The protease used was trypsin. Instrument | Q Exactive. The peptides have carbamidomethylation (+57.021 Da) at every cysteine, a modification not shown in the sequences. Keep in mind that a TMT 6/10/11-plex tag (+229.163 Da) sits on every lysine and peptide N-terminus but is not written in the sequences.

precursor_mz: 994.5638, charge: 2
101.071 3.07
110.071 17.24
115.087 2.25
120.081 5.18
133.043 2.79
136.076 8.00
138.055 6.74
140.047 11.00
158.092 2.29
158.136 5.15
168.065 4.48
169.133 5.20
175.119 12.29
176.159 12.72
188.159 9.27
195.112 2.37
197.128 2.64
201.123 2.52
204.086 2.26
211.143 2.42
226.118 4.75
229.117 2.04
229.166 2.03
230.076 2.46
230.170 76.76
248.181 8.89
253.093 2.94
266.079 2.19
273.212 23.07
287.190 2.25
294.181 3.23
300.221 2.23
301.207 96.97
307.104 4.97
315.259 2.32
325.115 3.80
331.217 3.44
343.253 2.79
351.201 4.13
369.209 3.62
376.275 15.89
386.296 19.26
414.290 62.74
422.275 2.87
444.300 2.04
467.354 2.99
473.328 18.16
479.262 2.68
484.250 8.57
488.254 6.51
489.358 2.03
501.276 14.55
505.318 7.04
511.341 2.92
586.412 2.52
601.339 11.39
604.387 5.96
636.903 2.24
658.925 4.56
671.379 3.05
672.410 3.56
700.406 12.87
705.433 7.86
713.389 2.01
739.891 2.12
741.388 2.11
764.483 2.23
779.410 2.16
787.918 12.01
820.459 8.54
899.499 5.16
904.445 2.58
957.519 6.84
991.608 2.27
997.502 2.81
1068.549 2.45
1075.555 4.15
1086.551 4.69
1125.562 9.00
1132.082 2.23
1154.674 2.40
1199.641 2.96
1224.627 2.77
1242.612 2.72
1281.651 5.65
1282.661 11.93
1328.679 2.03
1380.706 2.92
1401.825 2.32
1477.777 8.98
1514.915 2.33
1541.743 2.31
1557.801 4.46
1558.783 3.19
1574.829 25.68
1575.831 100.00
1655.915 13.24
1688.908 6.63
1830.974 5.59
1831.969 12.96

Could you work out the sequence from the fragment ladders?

From precursor m/z 994.5638 and charge 2+, the neutral mass comes to 1987.113 Da.

y series, read from the C-terminus, starting from water plus a proton (19.018):
y1 175.119: +156.101 = R
y(n) 501.276: +326.157 = an unread stretch
y(n) 671.379: +170.103 = tentatively A + V, or G + L/I, order unknown
y(n) 997.502: +326.123 = maybe Y + Y
y(n) 1068.549: +71.047 = A
y(n) 1125.562: +57.013 = G
y(n) 1224.627: +99.065 = V
y(n) 1281.651: +57.024 = G
y(n) 1380.706: +99.055 = V
y(n) 1477.777: +97.071 = P
y(n) 1574.829: +97.052 = P
The gap from the last y ion to the whole peptide (MH+) is 413.29, which corresponds to tentatively A + L/I, after taking off the terminal +229.16, order unknown

The b series is read from the N-terminus and starts from a proton (1.007):
b1 301.207: +300.200 = A with the terminal +229.16
b2 414.290: +113.083 = L/I
b3 511.341: +97.051 = P
b(n) 764.483: +253.142 = tentatively P + R, order unknown
b(n) 991.608: +227.125 = tentatively A + R, or L/I + N, or Q + V, order unknown
b(n) 1154.674: +163.066 = Y

Joining the ladders at b 1154.674 and y 671.379: 163.07 = Y

Sequence with mass gaps: ALPPVGVGAYY(170.103 Da)(326.157 Da)R. Any L could be I.

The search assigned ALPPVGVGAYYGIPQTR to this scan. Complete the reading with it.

- GI: calculated 170.106, observed 170.103
- PQT: calculated 326.159, observed 326.157
Whole peptide: calculated 1987.109 Da, measured 1987.113.

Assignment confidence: 99%
What each peak is: 101.07 -> imm(Q); 136.08 -> imm(Y); 158.09 -> y1-NH3; 175.12 -> y1; 230.17 -> tag ion; 273.21 -> a1; 294.18 -> internal-PPV; 301.21 -> b1; 351.20 -> internal-PPVG; 386.30 -> a2; 414.29 -> b2; 484.25 -> y4-NH3; 501.28 -> y4; 511.34 -> b3; 671.38 -> y6; 764.48 -> b6; 779.41 -> y15-NH3(2+); 787.92 -> y15(2+); 991.61 -> b9; 997.50 -> y8; 1068.55 -> y9; 1125.56 -> y10; 1154.67 -> b10; 1224.63 -> y11; 1281.65 -> y12; 1380.71 -> y13; 1477.78 -> y14; 1557.80 -> y15-NH3; 1574.83 -> y15